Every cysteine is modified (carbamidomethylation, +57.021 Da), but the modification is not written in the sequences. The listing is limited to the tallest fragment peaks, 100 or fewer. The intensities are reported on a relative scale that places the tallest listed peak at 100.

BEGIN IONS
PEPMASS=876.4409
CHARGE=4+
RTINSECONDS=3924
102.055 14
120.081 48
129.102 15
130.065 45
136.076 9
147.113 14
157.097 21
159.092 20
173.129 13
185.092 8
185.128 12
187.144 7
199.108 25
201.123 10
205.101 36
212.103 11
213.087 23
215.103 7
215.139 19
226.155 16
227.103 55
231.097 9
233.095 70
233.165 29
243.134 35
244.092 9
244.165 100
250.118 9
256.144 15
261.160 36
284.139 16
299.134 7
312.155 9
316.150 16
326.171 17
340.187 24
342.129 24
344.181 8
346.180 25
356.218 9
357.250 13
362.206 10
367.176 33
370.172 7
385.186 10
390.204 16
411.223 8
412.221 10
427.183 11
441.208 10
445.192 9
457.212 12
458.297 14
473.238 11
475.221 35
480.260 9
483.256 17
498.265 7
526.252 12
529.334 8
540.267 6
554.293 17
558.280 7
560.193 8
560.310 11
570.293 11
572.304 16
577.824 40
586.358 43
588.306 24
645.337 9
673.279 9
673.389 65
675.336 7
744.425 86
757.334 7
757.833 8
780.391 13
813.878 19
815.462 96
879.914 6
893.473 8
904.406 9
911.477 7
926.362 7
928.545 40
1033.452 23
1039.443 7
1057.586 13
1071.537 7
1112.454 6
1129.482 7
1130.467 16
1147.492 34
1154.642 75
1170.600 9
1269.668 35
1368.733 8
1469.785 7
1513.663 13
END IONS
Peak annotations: immonium E 102.055, immonium F 120.081, y1-H2O 129.102, y1 147.113, immonium W 159.092, int LS-CO 173.129, int DP-CO 185.092, int LA 185.128, int TI-CO 187.144, int PE-CO 199.108, int LS 201.123, a2 205.101, int NP 212.103, int DP 213.087, int VD 215.103, int TI 215.139, y2-H2O 226.155, int PE 227.103, int ET 231.097, b2 233.095, int IF-CO 233.165, int IE 243.134, int NE 244.092, y2 244.165, int PW-CO 256.144, int IF 261.160, int PW 284.139, int VDP 312.155, int LSD 316.150, int LET-H2O 326.171, int PEL 340.187, int DPE 342.129, int LET 344.181, b3 346.180, int IEL 356.218, y3 357.250, int TIF 362.206, int PWT-H2O 367.176, int PWT 385.186, int FLE 390.204, int PELA 411.223, int ELSD 445.192, b4-H2O 457.212, y4 458.297, b4 475.221, y5 529.334, a5 560.310, b5-H2O 570.293, y12++ 577.824, y6 586.358, b5 588.306, int PWTIF 645.337, y7 673.389, b6 675.336, y8 744.425, y9 815.462, b8 904.406, y10 928.545, b9 1033.452, y11 1057.586, b10-H2O 1129.482, b10-NH3 1130.467, b10 1147.492, y12 1154.642, y13 1269.668, y14 1368.733, y15 1469.785, b13-H2O 1513.663
Peptide matches:
* TMIELSDNENPWTIFLETVDPELAASGATLPK - very strong
Formula: C156H244N36O53S | Calculated monoisotopic mass: 3501.7225 Da | Error: +3.4 ppm | Cleavages seen: 23 of 31 | Source protein: Ubiquitin carboxyl-terminal hydrolase 7 (USP7, Q93009) | Position in protein: 647-678 | Protein's organism: Homo sapiens | Observed mass: 3501.734 Da

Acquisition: Derived from Homo sapiens. Conditions of this sample: strain: HEK293; material: cells; extract: total proteome; method: SILAC labelling; fraction: 10. The enzyme used for digestion was trypsin. Note that fragmentation was by HCD.